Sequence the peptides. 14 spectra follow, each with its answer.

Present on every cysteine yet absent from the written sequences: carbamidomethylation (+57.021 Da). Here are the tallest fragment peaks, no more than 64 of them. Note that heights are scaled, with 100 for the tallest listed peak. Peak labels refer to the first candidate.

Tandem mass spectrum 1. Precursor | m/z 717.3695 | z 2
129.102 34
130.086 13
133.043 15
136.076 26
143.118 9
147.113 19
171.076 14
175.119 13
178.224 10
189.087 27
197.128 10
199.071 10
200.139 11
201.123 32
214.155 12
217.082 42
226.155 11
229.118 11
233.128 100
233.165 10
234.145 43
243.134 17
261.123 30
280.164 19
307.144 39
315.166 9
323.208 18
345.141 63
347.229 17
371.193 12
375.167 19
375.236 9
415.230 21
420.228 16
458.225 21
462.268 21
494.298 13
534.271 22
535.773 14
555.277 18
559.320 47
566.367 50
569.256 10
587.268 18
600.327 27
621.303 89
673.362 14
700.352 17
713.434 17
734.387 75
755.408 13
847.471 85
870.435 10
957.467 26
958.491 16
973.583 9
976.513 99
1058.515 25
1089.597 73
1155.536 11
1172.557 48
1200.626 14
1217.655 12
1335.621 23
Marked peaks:
147.113: y1
307.144: y2
420.228: y3
534.271: y4
621.303: y5
734.387: y6
847.471: y7
976.513: y8
1089.597: y9
1217.655: y10
217.082: b2
345.141: b3
458.225: b4
587.268: b5
700.352: b6
129.102: y1-H2O
130.086: y1-NH3
415.230: y7-H2O(2+)
1200.626: y10-NH3
600.327: y10-H2O(2+)
199.071: b2-H2O
569.256: b5-H2O
189.087: a2
201.123: internal IS
243.134: internal LE
315.166: internal ISN
371.193: internal EQL
133.043: C(cam) immonium
Likeliest peptide: SEQLELISNLCK
Match confidence: 99%
Alternatives: none

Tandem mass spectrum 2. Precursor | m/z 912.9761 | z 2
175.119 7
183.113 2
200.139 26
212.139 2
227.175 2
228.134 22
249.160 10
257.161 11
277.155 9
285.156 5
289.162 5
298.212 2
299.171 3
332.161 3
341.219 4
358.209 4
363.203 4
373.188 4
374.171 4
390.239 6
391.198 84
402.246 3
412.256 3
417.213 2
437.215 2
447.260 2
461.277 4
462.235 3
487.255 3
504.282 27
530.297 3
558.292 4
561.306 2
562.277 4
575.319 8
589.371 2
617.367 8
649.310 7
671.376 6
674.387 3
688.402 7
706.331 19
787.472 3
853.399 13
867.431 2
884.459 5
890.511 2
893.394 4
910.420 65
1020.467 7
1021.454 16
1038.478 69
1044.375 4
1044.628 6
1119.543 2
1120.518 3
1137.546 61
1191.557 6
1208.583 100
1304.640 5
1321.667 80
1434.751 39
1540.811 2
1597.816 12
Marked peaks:
175.119: y1
289.162: y2
402.246: y3
562.277: y4
649.310: y5
706.331: y6
853.399: y7
910.420: y8
1038.478: y9
1137.546: y10
1208.583: y11
1321.667: y12
1434.751: y13
1597.816: y14
228.134: b2
391.198: b3
504.282: b4
617.367: b5
688.402: b6
787.472: b7
893.394: y8-NH3
1020.467: y9-H2O
1021.454: y9-NH3
1119.543: y10-H2O
1120.518: y10-NH3
1191.557: y11-NH3
1304.640: y12-NH3
373.188: b3-H2O
374.171: b3-NH3
487.255: b4-NH3
671.376: b6-NH3
200.139: a2
363.203: a3
589.371: a5
227.175: internal II
249.160: internal LY-CO
277.155: internal LY
285.156: internal VQG
298.212: internal IIA
299.171: internal AVQ
390.239: internal LYI
412.256: internal IAVQ
461.277: internal YIIA
Likeliest peptide: NLYIIAVQGFGSCLNR
Match confidence: 99%
Alternatives: none

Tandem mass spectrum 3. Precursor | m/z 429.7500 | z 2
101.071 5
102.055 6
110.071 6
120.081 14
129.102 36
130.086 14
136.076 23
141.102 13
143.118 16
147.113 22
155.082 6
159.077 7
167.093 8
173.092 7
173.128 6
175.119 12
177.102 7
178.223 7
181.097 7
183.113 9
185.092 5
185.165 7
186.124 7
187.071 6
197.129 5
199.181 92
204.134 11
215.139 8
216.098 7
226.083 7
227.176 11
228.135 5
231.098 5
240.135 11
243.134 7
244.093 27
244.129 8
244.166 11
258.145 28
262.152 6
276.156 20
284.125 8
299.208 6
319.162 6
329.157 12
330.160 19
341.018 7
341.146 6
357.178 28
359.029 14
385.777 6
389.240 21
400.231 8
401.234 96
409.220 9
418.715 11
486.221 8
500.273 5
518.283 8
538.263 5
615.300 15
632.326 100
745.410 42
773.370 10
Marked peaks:
147.113: y1
276.156: y2
389.240: y3
518.283: y4
632.326: y5
745.410: y6
227.176: b2
129.102: y1-H2O
130.086: y1-NH3
258.145: y2-H2O
500.273: y4-H2O
615.300: y5-NH3
199.181: a2
357.178: internal INQ(+0.98)
486.221: internal NQ(+0.98)IE
102.055: E immonium
Likeliest peptide: IINQ(+0.98)IEK
Match confidence: 85%
Alternatives: IIN(+0.98)QIEK - 10%
Too few site-determining ions to place the modification firmly.

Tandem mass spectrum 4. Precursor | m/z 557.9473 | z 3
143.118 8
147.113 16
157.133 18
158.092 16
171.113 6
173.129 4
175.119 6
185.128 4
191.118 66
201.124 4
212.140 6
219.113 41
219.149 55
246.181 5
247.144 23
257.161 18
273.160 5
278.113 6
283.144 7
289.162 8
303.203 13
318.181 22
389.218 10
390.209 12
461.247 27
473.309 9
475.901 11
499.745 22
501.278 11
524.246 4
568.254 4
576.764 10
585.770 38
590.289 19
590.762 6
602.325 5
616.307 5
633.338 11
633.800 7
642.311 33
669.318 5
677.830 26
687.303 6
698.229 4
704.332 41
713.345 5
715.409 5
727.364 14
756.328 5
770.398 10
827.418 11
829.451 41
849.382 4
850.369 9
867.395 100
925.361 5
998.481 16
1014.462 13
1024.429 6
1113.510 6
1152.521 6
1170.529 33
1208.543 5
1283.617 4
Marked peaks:
147.113: y1
246.181: y2
303.203: y3
473.309: y5
633.338: y6
770.398: y7
827.418: y8
998.481: y10
499.745: y10(2+)
1113.510: y11
1170.529: y12
585.770: y12(2+)
1283.617: y13
642.311: y13(2+)
677.830: y14(2+)
727.364: y15(2+)
219.113: b2
318.181: b3
389.218: b4
616.307: y6-NH3
1152.521: y12-H2O
576.764: y12-H2O(2+)
633.800: y13-NH3(2+)
669.318: y14-NH3(2+)
191.118: a2
143.118: internal VA-CO
157.133: internal AI-CO
171.113: internal VA
185.128: internal AI
219.149: internal FV-CO
247.144: internal FV
Likeliest peptide: AFVAIGDGNGHCGLGVK
Match confidence: 99%
Alternatives: none

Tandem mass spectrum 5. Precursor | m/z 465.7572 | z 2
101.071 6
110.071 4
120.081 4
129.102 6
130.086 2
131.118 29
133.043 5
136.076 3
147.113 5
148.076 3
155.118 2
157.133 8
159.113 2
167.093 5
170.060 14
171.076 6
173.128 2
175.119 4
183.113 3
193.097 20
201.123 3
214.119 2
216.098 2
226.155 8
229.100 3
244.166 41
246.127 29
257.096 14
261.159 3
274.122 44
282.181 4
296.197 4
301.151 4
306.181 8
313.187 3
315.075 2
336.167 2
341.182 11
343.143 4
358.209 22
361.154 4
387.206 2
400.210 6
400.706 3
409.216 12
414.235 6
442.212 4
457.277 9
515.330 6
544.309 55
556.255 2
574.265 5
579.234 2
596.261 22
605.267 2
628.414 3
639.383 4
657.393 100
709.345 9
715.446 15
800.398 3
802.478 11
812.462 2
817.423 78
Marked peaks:
147.113: y1
244.166: y2
358.209: y3
457.277: y4
544.309: y5
657.393: y6
817.423: y7
409.216: y7(2+)
274.122: b2
387.206: b3
129.102: y1-H2O
130.086: y1-NH3
226.155: y2-H2O
341.182: y3-NH3
639.383: y6-H2O
800.398: y7-NH3
400.210: y7-H2O(2+)
400.706: y7-NH3(2+)
246.127: a2
173.128: internal LS-CO
183.113: internal LS-H2O
201.123: internal LS
214.119: internal VN
301.151: internal SVN
343.143: internal CLS-H2O
361.154: internal CLS
414.235: internal LSVN
133.043: C(cam) immonium
Likeliest peptide: ICLSVNPK
Match confidence: 99%
Alternatives: none

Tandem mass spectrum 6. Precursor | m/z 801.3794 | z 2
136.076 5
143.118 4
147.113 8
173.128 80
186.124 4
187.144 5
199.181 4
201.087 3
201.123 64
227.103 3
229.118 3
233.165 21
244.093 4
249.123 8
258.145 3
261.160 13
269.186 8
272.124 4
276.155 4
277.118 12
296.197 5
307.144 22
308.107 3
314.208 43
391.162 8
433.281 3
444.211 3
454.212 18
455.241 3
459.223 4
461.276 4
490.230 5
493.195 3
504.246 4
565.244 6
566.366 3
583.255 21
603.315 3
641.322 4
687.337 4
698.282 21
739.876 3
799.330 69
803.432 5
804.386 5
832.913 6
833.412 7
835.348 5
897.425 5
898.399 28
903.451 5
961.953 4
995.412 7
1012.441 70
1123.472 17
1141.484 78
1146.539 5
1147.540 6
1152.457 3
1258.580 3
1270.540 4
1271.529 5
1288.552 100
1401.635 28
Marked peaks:
147.113: y1
307.144: y2
454.212: y3
583.255: y4
698.282: y5
799.330: y6
898.399: y7
1012.441: y8
1141.484: y9
1288.552: y10
1401.635: y11
201.123: b2
314.208: b3
461.276: b4
803.432: b7
565.244: y4-H2O
391.162: y6-H2O(2+)
995.412: y8-NH3
1123.472: y9-H2O
1270.540: y10-H2O
1271.529: y10-NH3
296.197: b3-H2O
687.337: b6-NH3
173.128: a2
433.281: a4
233.165: internal LF-CO
244.093: internal EN
249.123: internal FE-CO
261.160: internal LF
277.118: internal FE
308.107: internal FC
444.211: internal ENVT
490.230: internal FENV
493.195: internal TDEF
504.246: internal LFEN
Likeliest peptide: SLLFENVTDEFCK
Match confidence: 99%
Alternatives: none

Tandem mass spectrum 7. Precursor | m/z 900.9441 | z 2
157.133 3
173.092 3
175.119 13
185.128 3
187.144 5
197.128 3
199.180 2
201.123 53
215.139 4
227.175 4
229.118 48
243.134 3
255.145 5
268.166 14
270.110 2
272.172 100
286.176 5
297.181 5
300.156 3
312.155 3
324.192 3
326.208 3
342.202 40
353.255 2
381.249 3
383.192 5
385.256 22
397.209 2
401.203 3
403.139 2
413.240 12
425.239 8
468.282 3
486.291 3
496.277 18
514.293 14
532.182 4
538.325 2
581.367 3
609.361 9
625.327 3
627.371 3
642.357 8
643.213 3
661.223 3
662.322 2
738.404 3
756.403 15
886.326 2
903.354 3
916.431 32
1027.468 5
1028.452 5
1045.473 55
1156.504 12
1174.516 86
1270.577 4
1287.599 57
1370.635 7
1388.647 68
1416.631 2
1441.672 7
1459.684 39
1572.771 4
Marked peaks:
175.119: y1
272.172: y2
385.256: y3
642.357: y5
916.431: y7
1174.516: y9
1388.647: y11
1459.684: y12
1572.771: y13
229.118: b2
342.202: b3
413.240: b4
627.371: b6
1287.599: b11
1416.631: b12
255.145: y2-NH3
625.327: y5-NH3
1028.452: y8-NH3
1156.504: y9-H2O
1370.635: y11-H2O
1441.672: y12-H2O
324.192: b3-H2O
496.277: b5-H2O
609.361: b6-H2O
738.404: b7-H2O
1027.468: b9-H2O
201.123: a2
157.133: internal LA-CO
173.092: internal AT
185.128: internal LA
187.144: internal TL-CO
197.128: internal TL-H2O
199.180: internal LL-CO
215.139: internal TL
227.175: internal LL
243.134: internal LE
268.166: internal LAT-H2O
286.176: internal LAT
403.139: internal CNQ
532.182: internal ECNQ
Likeliest peptide: DLLATLEECNQEIPR
Match confidence: 99%
Alternatives: none

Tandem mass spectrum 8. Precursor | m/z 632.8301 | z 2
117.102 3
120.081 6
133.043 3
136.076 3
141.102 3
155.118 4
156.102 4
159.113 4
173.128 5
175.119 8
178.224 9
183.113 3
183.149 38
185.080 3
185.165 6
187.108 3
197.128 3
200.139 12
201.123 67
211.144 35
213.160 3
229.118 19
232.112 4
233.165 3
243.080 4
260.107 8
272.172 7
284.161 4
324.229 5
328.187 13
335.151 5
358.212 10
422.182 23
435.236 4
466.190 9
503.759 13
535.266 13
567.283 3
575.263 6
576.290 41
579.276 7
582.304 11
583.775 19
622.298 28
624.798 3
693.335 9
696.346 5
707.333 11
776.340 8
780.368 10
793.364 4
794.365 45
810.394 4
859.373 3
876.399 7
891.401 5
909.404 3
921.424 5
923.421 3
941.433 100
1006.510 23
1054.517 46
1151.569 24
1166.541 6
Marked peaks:
175.119: y1
335.151: y2
466.190: y3
579.276: y4
707.333: y5
794.365: y6
941.433: y7
1054.517: y8
1151.569: y9
576.290: y9(2+)
211.144: b2
324.229: b3
923.421: y7-H2O
567.283: y9-H2O(2+)
183.149: a2
358.212: internal PIF
120.081: F immonium
133.043: C(cam) immonium
Likeliest peptide: IPIFSQIMCR
Match confidence: 99%
Alternatives: none

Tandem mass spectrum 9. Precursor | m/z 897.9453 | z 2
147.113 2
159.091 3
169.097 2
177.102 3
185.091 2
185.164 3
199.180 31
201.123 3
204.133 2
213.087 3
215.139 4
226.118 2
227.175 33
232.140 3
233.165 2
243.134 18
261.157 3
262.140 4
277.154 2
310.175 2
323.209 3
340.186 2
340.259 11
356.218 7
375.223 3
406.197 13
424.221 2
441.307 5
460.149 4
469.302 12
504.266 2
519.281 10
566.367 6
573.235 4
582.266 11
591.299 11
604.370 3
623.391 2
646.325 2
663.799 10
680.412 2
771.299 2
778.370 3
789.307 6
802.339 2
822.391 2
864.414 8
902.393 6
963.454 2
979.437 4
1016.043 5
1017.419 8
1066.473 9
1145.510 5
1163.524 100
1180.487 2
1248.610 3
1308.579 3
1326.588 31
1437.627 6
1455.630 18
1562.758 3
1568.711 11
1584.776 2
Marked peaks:
147.113: y1
262.140: y2
375.223: y3
504.266: y4
591.299: y5
864.414: y7
979.437: y8
1066.473: y9
1163.524: y10
582.266: y10(2+)
1326.588: y11
663.799: y11(2+)
1455.630: y12
1568.711: y13
227.175: b2
340.259: b3
469.302: b4
1145.510: y10-H2O
1308.579: y11-H2O
1437.627: y12-H2O
199.180: a2
441.307: a4
185.091: internal PS
201.123: internal IS
215.139: internal IE-CO
243.134: internal IE
356.218: internal IIE
406.197: internal IEY
460.149: internal PSDC
519.281: internal IIEY
573.235: internal PSDCI
Likeliest peptide: LIIEYPSDCISEIDK
Match confidence: 99%
Alternatives: none

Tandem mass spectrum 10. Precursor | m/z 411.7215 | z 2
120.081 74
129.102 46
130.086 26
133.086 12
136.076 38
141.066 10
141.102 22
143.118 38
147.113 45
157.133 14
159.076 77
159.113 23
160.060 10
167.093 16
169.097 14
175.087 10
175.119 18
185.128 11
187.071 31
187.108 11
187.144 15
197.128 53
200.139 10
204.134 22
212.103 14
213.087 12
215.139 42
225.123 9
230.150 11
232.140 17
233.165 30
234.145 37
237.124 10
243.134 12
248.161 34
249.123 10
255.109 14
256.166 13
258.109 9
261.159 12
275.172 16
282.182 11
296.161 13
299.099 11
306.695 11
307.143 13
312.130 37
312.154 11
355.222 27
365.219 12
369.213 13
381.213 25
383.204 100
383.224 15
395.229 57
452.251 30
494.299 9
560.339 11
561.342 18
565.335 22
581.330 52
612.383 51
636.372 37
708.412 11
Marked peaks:
147.113: y1
234.145: y2
381.213: y3
452.251: y4
565.335: y5
636.372: y6
187.071: b2
258.109: b3
129.102: y1-H2O
130.086: y1-NH3
159.076: a2
256.166: internal AAL
120.081: F immonium
Likeliest peptide: N(+0.98)AALAFSK
Match confidence: 99%
Alternatives: none

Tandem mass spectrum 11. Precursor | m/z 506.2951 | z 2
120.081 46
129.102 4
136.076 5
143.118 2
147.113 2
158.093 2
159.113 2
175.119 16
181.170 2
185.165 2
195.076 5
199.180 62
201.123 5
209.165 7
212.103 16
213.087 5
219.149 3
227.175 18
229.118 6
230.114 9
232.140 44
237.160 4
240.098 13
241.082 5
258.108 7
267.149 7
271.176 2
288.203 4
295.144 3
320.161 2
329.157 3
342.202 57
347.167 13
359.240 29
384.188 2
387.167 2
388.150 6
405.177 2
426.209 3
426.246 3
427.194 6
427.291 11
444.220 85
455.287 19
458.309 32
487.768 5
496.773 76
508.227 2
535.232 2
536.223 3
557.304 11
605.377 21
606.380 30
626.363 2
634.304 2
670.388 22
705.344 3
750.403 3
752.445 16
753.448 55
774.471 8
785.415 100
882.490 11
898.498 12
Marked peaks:
175.119: y1
232.140: y2
347.167: y3
444.220: y4
557.304: y5
670.388: y6
785.415: y7
898.498: y8
227.175: b2
342.202: b3
455.287: b4
158.093: y1-NH3
329.157: y3-H2O
426.209: y4-H2O
427.194: y4-NH3
209.165: b2-H2O
199.180: a2
427.291: a4
201.123: internal ID-CO
213.087: internal PN(+0.98)
229.118: internal ID
Likeliest peptide: IIDLIPN(+0.98)GR
Match confidence: 99%
Alternatives: none

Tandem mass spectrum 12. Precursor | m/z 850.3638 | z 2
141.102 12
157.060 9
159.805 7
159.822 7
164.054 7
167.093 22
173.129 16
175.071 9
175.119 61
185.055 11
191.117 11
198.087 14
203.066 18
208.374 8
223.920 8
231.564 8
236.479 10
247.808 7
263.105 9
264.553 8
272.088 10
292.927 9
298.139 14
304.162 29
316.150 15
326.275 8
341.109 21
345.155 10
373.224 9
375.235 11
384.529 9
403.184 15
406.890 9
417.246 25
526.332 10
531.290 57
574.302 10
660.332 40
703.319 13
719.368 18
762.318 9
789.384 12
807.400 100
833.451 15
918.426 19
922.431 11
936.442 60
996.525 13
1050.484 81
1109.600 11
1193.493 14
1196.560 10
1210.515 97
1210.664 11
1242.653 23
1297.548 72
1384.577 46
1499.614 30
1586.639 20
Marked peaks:
175.119: y1
304.162: y2
417.246: y3
531.290: y4
660.332: y5
807.400: y6
936.442: y7
1050.484: y8
1210.515: y9
1297.548: y10
1384.577: y11
1499.614: y12
1586.639: y13
316.150: b3
403.184: b4
789.384: y6-H2O
918.426: y7-H2O
1193.493: y9-NH3
298.139: b3-H2O
173.129: a2
157.060: internal SS-H2O
175.071: internal SS
185.055: internal SD-H2O
203.066: internal SD
Likeliest peptide: LSDSSCNEFENIER
Match confidence: 99%
Alternatives: none

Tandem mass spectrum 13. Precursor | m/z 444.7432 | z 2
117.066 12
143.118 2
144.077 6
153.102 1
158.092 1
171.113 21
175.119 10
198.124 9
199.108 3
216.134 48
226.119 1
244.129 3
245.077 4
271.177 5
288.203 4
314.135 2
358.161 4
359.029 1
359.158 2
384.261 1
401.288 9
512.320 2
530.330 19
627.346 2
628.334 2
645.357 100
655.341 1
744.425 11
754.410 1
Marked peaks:
175.119: y1
288.203: y2
401.288: y3
530.330: y4
645.357: y5
244.129: b2
359.158: b3
158.092: y1-NH3
271.177: y2-NH3
384.261: y3-NH3
512.320: y4-H2O
627.346: y5-H2O
628.334: y5-NH3
226.119: b2-H2O
216.134: a2
245.077: internal DE
358.161: internal DEL
Likeliest peptide: N(+0.98)KDELIR
Match confidence: 99%
Alternatives: none

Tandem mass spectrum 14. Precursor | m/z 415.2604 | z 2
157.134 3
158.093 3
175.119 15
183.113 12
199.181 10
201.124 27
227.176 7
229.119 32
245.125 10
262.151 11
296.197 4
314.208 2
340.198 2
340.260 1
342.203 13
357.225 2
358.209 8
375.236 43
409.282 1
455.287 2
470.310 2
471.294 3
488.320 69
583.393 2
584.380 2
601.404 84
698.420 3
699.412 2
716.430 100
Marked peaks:
175.119: y1
262.151: y2
375.236: y3
488.320: y4
601.404: y5
716.430: y6
229.119: b2
342.203: b3
455.287: b4
158.093: y1-NH3
245.125: y2-NH3
357.225: y3-H2O
358.209: y3-NH3
470.310: y4-H2O
471.294: y4-NH3
583.393: y5-H2O
584.380: y5-NH3
698.420: y6-H2O
201.124: a2
314.208: a3
199.181: internal II-CO
227.176: internal II
340.260: internal IIL
699.412: y6-H2O 13C
Likeliest peptide: IN(+0.98)IILSR
Match confidence: 99%
Alternatives: none

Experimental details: The sample under study is from Plasmodium berghei anka. Formaldehyde-fixed parasites lysed in RIPA, anti-HA magnetic bead immunoprecipitation, on-bead urea reduction/alkylation and trypsin digestion, C18 desalting; nanoLC-ESI-MS/MS DDA on Q Exactive Plus or Orbitrap Fusion Lumos, 90 min C18 gradient.